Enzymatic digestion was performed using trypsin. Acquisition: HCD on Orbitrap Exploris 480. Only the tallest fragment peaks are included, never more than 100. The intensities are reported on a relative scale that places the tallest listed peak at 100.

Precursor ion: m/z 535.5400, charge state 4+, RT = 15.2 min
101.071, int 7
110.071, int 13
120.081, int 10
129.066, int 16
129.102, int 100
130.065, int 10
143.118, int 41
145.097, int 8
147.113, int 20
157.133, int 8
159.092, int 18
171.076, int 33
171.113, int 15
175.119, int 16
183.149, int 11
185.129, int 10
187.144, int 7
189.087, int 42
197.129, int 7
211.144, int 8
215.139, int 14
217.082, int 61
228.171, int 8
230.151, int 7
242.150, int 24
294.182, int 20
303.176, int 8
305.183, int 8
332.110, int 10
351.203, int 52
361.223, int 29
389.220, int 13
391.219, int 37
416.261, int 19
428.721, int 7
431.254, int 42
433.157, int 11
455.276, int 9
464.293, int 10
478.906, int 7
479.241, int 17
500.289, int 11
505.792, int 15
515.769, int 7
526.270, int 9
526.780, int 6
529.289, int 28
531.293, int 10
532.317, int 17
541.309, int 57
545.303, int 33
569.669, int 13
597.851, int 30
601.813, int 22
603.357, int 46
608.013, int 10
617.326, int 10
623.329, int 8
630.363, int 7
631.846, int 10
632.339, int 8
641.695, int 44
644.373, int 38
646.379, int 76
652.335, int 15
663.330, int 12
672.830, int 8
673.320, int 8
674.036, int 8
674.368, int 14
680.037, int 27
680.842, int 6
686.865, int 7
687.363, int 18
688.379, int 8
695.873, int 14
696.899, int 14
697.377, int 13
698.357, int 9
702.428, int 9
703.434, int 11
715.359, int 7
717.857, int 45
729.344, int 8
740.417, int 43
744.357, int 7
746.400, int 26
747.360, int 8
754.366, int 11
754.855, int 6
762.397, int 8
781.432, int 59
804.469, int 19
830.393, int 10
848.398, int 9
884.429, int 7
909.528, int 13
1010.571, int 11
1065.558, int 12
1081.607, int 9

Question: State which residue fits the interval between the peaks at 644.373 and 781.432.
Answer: With a residue mass of 137.059, histidine (H) matches the gap of 137.059.

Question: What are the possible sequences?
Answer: TDTDVKSTPLATKHVELGAR (confidence 99%)

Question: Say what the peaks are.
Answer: {"175.119": "y1 +R", "303.176": "y3 +GA", "416.261": "y4 +L", "545.303": "y5 +E", "644.373": "y6 +V", "781.432": "y7 +H", "391.219": "y7++", "909.528": "y8 +K", "1010.571": "y9 +T", "505.792": "y9++", "1081.607": "y10 +A", "541.309": "y10++", "597.851": "y11++ +L", "646.379": "y12++ +P", "431.254": "y12+++", "696.899": "y13++ +T", "740.417": "y14++ +S", "804.469": "y15++ +K", "569.669": "y16+++ +V", "608.013": "y17+++ +D", "641.695": "y18+++ +T", "680.037": "y19+++ +D", "217.082": "b2 +TD", "433.157": "b4 +TD", "848.398": "b8", "729.344": "b7-H2O", "830.393": "b8-H2O", "189.087": "a2", "101.071": "int. GA-CO", "129.066": "int. GA", "143.118": "int. LG-CO", "157.133": "int. LA-CO", "171.113": "int. LG", "183.149": "int. PL-CO", "185.129": "int. LA", "211.144": "int. PL", "228.171": "int. VK", "230.151": "int. TK", "242.150": "int. LGA", "332.110": "int. DTD", "110.071": "H immonium"}
Probably mixed in: EIKTQDWVATQKR [z=3] - y4 532.317, y5 603.357, y6 702.428, b6 715.359